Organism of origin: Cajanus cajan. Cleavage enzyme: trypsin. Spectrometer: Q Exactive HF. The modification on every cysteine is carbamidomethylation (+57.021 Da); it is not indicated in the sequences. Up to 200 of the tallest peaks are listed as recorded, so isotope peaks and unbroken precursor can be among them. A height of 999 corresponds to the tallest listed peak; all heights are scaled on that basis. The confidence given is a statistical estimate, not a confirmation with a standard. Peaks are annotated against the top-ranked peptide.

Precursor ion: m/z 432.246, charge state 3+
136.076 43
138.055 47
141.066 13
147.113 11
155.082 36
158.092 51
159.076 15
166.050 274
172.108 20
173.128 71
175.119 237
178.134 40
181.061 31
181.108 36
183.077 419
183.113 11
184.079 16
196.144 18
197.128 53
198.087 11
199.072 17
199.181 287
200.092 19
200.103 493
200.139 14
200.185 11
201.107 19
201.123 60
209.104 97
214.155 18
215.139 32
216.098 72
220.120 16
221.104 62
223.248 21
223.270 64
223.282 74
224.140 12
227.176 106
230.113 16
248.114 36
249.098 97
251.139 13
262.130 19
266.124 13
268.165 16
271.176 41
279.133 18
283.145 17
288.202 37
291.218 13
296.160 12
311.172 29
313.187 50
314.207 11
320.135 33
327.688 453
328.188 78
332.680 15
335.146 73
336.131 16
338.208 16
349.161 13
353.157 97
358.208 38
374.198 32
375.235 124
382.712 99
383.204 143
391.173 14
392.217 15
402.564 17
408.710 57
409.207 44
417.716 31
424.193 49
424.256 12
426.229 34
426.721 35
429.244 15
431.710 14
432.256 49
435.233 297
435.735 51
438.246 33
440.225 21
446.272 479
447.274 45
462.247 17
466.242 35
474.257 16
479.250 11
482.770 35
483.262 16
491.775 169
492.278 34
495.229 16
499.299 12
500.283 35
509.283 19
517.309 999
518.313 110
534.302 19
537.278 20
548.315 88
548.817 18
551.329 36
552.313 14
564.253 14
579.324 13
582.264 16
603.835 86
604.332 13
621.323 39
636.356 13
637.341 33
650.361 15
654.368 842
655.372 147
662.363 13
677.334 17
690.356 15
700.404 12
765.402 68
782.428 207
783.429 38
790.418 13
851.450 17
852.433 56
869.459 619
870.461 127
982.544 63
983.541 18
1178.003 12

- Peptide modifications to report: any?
  No modification to report.

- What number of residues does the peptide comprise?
  Number of residues: 12.

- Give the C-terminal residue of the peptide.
  Arginine [R].

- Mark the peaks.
  175.12 [y1+ +R]; 288.20 [y2+ +I]; 375.24 [y3+ +S]; 446.27 [y4+ +A]; 517.31 [y5+ +A]; 654.37 [y6+ +H]; 327.69 [y6++]; 782.43 [y7+ +Q]; 869.46 [y8+ +S]; 435.23 [y8++]; 982.54 [y9+ +L]; 491.78 [y9++]; 328.19 [y9+++]; 548.32 [y10++ +L]; 200.10 [b2+ +AQ]; 313.19 [b3+ +L]; 158.09 [y1-NH3+]; 271.18 [y2-NH3+]; 358.21 [y3-NH3+]; 429.24 [y4-NH3+]; 499.30 [y5-H2O+]; 500.28 [y5-NH3+]; 636.36 [y6-H2O+]; 637.34 [y6-NH3+]; 765.40 [y7-NH3+]; 382.71 [y7-H2O++]; 383.20 [y7-NH3++]; 851.45 [y8-H2O+]; 852.43 [y8-NH3+]; 426.23 [y8-H2O++]; 426.72 [y8-NH3++]; 482.77 [y9-H2O++]; 483.26 [y9-NH3++]; 603.84 [y11-NH3++]; 183.08 [b2-NH3+]; 296.16 [b3-NH3+]; 172.11 [a2+]; 141.07 [int. AS-H2O]; 159.08 [int. AS]; 173.13 [int. LS-CO]; 181.11 [int. HA-CO]; 183.11 [int. LS-H2O]; 198.09 [int. SQ-H2O]; 199.18 [int. LL-CO]; 201.12 [int. LS]; 209.10 [int. HA]; 216.10 [int. SQ]; 227.18 [int. LL]; 230.11 [int. AAS]; 266.12 [int. QH]; 314.21 [int. LLS]; 335.15 [int. SQH-H2O]; 353.16 [int. SQH]; 424.19 [int. SQHA]; 466.24 [int. LSQH]; 184.08 [b2-NH3+ M+1]; 201.11 [b2+ M+1]; 435.74 [y8++ M+1]; 447.27 [y4+ M+1]; 492.28 [y9++ M+1]; 518.31 [y5+ M+1]; 548.82 [y10++ M+1]; 604.33 [y11-NH3++ M+1]; 655.37 [y6+ M+1]; 783.43 [y7+ M+1]; 870.46 [y8+ M+1]; 983.54 [y9+ M+1]

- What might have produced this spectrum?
  AQLLSQHAASIR - confident, 99%